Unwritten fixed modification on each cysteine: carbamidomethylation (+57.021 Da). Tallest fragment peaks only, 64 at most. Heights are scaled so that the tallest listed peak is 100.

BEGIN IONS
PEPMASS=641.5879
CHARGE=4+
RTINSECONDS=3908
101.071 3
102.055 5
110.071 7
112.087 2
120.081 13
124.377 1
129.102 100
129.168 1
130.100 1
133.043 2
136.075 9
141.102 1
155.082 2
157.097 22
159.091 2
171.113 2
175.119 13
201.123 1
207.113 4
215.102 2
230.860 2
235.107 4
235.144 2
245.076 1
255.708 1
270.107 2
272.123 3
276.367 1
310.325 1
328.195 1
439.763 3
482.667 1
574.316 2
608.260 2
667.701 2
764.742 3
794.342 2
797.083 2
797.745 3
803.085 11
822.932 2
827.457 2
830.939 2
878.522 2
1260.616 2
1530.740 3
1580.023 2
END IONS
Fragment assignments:
y1	175.12
y7	878.52
y7(2+)	439.76
y10(2+)	574.32
y15(2+)	830.94
y18(3+)	667.70
y21(3+)	764.74
y22(3+)	803.09
b2	157.10
b3	272.12
b23(3+)	797.08
a2	129.10
internal PG	155.08
internal LS	201.12
internal SF-CO	207.11
internal VD	215.10
internal SF	235.11
internal PGD	270.11
Imm-R-NH3	112.09
Imm-F	120.08
Leading candidate: GVDGSFLARPSKSNPGDFTLSVRR
Match confidence: good, 90%
Mods: none
Theoretical neutral mass: 2562.3303 Da
Precursor error: -3.0 ppm
Matched intensity: 75%
Bond coverage: 7 of 23
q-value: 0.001
Protein's organism: Homo sapiens
Observed mass: 2562.322 Da
Residues whose order the peaks leave open: G1-V2, G4-F6, L7-R9, P10-N14, P15-D17, F18-R23

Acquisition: Origin (species): Homo sapiens. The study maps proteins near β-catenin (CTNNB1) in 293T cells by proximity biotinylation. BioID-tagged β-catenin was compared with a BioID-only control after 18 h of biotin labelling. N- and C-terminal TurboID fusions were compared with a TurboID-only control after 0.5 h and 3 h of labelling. Experimental condition: strain: HEK293T; material: cells, streptavidin pull-down of biotinylated proteins; treatment: biotin; dose: 500 µM biotin; time: 3 h biotin labelling; medium: DMEM with 10% fetal bovine serum. The peptides come from proteins digested with trypsin. Setup: LTQ Orbitrap Velos, HCD.